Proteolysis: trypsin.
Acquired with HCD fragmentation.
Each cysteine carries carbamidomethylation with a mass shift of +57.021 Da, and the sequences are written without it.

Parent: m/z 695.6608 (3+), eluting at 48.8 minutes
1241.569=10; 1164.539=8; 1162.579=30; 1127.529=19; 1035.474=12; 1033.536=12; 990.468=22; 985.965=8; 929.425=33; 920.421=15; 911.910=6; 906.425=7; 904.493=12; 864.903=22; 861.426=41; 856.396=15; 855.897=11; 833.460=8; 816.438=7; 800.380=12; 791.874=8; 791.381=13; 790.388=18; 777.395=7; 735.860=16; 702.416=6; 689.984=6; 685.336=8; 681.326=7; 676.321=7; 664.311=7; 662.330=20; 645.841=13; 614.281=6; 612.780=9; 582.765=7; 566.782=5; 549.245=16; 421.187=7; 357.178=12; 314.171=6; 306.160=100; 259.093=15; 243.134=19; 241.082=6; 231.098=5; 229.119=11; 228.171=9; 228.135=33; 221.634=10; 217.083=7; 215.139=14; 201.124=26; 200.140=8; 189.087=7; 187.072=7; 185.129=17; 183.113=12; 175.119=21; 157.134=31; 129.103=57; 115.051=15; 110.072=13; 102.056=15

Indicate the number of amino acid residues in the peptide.
Residues: 17.

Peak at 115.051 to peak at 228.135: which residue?
The observed gap, 113.084, agrees with the residue mass of leucine or isoleucine (L/I), 113.084.

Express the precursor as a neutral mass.
2083.961 Da = 3 × (m/z − 1.00728).

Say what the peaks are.
175.119: y1 +R, 306.160: y2 +M, 421.187: y3 +D, 549.245: y4 +Q, 662.330: y5 +I, 790.388: y6 +Q, 861.426: y7 +A, 990.468: y8 +E, 1127.529: y9 +H, 1241.569: y10 +N, 685.336: y11(2+) +K, 735.860: y12(2+) +T, 800.380: y13(2+) +E, 864.903: y14(2+) +E, 929.425: y15(2+) +E, 985.965: y16(2+) +L, 115.051: b1 +(carb)-A, 228.135: b2 +L, 357.178: b3 +E, 612.780: b10(2+), 791.381: y13-H2O(2+), 791.874: y13-NH3(2+), 855.897: y14-H2O(2+), 856.396: y14-NH3(2+), 920.421: y15-H2O(2+), 200.140: a2, 689.984: parent-NH3(3+), 215.139: LE-CO internal, 231.098: ET internal, 241.082: EE-H2O internal, 243.134: LE internal, 259.093: EE internal, 102.056: immonium E, 110.072: immonium H

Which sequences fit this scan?
(carb)-ALEEETKNHEAQIQDMR
Posterior probability: 99%
Alternative assignments: none

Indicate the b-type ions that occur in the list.
b1, b2, b3 and b10.

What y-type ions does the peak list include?
y1, y2, y3, y4, y5, y6, y7, y8, y9, y10, y11, y12, y13, y14, y15 and y16.